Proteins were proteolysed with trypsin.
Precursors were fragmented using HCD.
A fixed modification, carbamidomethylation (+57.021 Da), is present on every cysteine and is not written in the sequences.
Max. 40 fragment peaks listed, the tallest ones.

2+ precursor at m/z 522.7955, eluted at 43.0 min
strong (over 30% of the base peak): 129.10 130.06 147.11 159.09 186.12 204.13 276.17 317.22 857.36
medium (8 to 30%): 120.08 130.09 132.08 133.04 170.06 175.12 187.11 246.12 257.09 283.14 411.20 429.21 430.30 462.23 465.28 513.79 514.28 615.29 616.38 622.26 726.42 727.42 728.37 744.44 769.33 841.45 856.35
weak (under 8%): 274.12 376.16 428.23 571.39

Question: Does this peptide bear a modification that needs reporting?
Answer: Reportable modification: yes; deamidation on N1.

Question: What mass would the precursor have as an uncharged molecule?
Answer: With 1.00728 as the proton mass, (m/z − 1.00728) × 2 = 1043.576 Da.

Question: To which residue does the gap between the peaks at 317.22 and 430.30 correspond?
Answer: With a residue mass of 113.08, leucine or isoleucine (L/I) matches the gap of 113.08.

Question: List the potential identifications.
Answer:
1. N[+0.9840]GKQWLLGK 0.99

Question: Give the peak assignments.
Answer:
- 129.10: y1-18
- 130.09: y1-17
- 147.11: y1
- 159.09: imm. W
- 186.12: y2-18
- 187.11: y2-17
- 204.13: y2
- 283.14: b3-18
- 317.22: y3
- 411.20: b4-18
- 428.23: internal-QWL
- 429.21: b4
- 430.30: y4
- 465.28: y8^2
- 513.79: prec-18^2
- 514.28: prec-17^2
- 615.29: b5
- 616.38: y5
- 727.42: y6-17
- 728.37: b6
- 744.44: y6
- 841.45: b7

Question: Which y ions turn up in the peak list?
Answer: y1, y2, y3, y4, y5, y6 and y8.

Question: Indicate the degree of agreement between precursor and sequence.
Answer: Using the theoretical m/z of 522.7955, one obtains an error of +0.1 ppm.

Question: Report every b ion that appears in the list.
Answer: b4, b5, b6 and b7.